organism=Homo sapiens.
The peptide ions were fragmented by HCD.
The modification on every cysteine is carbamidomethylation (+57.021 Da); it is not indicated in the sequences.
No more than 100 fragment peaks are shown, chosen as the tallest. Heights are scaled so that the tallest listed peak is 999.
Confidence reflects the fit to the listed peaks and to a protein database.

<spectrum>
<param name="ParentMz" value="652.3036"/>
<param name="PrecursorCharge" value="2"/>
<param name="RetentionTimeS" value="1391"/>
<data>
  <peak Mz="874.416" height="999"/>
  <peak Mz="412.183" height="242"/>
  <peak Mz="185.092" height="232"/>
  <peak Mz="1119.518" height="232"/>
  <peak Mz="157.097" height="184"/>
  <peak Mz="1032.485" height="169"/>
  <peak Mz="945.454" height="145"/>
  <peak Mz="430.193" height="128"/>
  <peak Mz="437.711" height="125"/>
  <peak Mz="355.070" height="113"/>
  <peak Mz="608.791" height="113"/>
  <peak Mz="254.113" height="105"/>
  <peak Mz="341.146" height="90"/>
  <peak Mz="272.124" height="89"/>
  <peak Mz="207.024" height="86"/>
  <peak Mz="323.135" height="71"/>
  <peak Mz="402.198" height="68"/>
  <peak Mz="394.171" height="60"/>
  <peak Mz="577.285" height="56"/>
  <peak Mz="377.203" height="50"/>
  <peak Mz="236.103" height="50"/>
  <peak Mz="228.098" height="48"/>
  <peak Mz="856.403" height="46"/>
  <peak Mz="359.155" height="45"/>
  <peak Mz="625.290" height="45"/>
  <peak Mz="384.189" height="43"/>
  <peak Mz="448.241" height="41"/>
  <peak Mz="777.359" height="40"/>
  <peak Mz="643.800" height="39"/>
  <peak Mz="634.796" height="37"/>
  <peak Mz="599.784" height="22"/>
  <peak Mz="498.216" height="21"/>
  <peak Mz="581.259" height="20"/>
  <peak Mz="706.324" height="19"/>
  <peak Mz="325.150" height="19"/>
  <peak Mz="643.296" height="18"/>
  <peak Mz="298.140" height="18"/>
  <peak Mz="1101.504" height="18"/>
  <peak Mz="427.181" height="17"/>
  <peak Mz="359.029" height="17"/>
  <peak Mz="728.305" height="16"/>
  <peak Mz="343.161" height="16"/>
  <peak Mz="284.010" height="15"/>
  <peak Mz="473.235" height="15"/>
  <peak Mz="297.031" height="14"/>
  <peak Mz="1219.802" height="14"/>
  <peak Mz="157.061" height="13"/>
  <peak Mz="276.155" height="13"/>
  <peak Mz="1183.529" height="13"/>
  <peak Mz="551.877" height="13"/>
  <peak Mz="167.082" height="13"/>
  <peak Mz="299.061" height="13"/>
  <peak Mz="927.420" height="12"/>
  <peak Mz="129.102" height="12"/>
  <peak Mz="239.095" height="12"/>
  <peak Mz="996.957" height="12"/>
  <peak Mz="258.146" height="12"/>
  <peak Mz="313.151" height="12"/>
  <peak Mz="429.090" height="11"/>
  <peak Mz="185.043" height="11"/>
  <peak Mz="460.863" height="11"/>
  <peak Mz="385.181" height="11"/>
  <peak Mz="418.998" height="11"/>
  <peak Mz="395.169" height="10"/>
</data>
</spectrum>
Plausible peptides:
1) SPSSAPAEEATEK	0.99
Backbone bonds with an ion: 11 of 12
Matched peaks: 129.10 is y1-H2O, 157.10 is a2, 167.08 is b2-H2O, 185.09 is b2, 254.11 is b3-H2O, 258.15 is y2-H2O, 272.12 is b3, 276.16 is y2, 298.14 is int. PAE, 341.15 is b4-H2O, 343.16 is int. PSSA, 359.16 is b4, 377.20 is y3, 402.20 is a5, 412.18 is b5-H2O, 427.18 is int. PAEE, 430.19 is b5, 437.71 is y8^2, 448.24 is y4, 473.24 is y9^2, 498.22 is int. PAEEA, 577.29 is y5, 599.78 is y12-H2O^2, 608.79 is y12^2, 643.30 is precursor-H2O^2, 706.32 is y6, 777.36 is y7, 856.40 is y8-H2O, 874.42 is y8, 945.45 is y9, 1032.49 is y10, 1101.50 is y11-H2O, 1119.52 is y11